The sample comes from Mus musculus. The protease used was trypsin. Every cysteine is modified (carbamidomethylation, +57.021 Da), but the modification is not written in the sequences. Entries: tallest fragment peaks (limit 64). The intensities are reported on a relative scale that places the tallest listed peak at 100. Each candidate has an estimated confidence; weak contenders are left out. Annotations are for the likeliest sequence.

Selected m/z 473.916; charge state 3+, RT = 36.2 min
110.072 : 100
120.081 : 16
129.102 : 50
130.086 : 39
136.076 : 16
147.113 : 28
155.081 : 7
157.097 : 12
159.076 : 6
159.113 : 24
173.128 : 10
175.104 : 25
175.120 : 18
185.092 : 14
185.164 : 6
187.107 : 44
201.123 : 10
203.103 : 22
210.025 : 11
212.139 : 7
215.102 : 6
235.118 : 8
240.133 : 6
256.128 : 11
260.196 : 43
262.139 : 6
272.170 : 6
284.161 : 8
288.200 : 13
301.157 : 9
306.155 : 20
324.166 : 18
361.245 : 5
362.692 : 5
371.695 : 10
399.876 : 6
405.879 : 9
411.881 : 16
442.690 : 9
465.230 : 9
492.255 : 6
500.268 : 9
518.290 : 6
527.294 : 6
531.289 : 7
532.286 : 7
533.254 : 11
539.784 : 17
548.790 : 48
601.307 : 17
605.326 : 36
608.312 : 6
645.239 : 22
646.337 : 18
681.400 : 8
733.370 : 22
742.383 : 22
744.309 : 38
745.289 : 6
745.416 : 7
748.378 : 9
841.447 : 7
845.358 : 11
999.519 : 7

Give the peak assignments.
110.072 is Imm-H; 548.790 is y(10)++; 187.107 is b(2); 605.326 is y(5); 159.113 is a(2); 742.383 is y(6); 306.155 is b(3)-H2O; 175.120 is y(1); 324.166 is b(3); 539.784 is y(10)-H2O++; 411.881 is y(11)+++; 256.128 is internal PGT; 371.695 is y(6)++; 500.268 is y(9)++; 841.447 is y(7); 999.519 is y(9); 608.312 is y(11)-H2O++; 492.255 is internal PGTVH; 518.290 is y(4); 362.692 is y(6)-H2O++

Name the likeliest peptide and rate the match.
SVHPGTVHSELTR
Certainty: 99%